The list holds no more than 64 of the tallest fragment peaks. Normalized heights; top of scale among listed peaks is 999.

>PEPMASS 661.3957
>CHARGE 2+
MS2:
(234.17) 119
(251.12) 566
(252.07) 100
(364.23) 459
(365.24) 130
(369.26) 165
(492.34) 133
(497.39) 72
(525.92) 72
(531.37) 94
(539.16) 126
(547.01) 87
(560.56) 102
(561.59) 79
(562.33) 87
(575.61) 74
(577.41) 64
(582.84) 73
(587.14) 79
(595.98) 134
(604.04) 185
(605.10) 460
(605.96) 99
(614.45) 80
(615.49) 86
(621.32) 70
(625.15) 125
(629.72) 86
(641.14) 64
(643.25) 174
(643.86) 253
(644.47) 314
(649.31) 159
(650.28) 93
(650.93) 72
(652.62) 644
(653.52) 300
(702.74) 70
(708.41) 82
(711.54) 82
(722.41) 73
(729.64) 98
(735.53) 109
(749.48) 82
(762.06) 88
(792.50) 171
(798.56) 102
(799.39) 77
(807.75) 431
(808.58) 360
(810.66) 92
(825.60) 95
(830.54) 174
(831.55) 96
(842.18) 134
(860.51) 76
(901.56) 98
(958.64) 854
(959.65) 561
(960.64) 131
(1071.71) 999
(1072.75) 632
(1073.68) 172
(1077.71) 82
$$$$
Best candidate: LHIGATDVIVGVK [99%]
Modifications: none; Chemical formula: C60H104N16O17; Calculated monoisotopic mass: 1320.7765 Da; Precursor mass error: +0.2 ppm; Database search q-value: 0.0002; Protein: Ribosomal RNA-processing protein 42 (CHLRE_03g188200v5, A0A2K3DY78); Species: Chlamydomonas reinhardtii
Assigned peaks: 1071.71 y11, 958.64 y10, 652.62 precursor-H2O^2, 1072.75 y11 iso1, 251.12 b2, 959.65 y10 iso1, 605.10 y12^2, 364.23 b3, 830.54 y8, 492.34 b5, 365.24 b3 iso1, 729.64 y7, 901.56 y9, 831.55 y8 iso1, 708.41 b7, 614.45 y6, 497.39 y5-H2O

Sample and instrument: The analysed material came from Chlamydomonas reinhardtii. Experimental condition: run type: fraction series; strain: UTEX 2337 (cell wall-less); material: whole cells; extract: nuclear extract (CelLytic PN kit); method: size exclusion fractionation (BioSep-SEC-s4000), Orbitrap Fusion; fraction: 27. The digesting enzyme was trypsin. Fragment masses are of low resolution, good to about 0.5 m/z.